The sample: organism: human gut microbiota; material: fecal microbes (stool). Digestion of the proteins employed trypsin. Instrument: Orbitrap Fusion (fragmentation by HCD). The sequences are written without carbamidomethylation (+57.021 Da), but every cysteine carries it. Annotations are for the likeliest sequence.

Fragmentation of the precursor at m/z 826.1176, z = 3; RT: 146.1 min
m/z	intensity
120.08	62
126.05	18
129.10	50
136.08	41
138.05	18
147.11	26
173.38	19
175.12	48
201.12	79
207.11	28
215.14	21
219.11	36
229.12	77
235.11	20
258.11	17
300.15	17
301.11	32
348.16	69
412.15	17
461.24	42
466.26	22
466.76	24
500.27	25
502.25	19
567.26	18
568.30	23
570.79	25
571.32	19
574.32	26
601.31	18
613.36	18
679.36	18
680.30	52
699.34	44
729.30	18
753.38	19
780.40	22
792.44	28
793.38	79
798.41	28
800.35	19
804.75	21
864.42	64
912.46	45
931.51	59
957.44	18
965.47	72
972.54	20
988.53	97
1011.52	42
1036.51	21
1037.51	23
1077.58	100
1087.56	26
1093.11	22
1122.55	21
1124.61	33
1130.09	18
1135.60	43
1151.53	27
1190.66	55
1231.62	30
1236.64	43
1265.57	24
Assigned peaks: 147.11 y1, 931.51 y9, 466.26 y9^2, 988.53 y10, 1135.60 y11, 568.30 y11^2, 1236.64 y12, 1124.61 y22^2, 229.12 b2, 500.27 b5, 613.36 b6, 571.32 b11^2, 129.10 y1-H2O, 201.12 a2, 120.08 immonium F, 466.76 y9^2 iso1
Proposed peptide: VETGIIKPGM[Oxidation]VVTFGPSGLTTEVK, 90%
Modifications: oxidation on M10 | Elemental formula: C111H186N26O35S | Theoretical neutral mass: 2475.3295 Da | Precursor error: +0.6 ppm | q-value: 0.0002 | Neutral mass: 2475.331 Da
Probable co-eluting peptide: TSDVVVAGEFDQGSDEENIQVLK [z=3] - 502.25 b5, 972.54 y8, 1087.56 y9, 1231.62 y11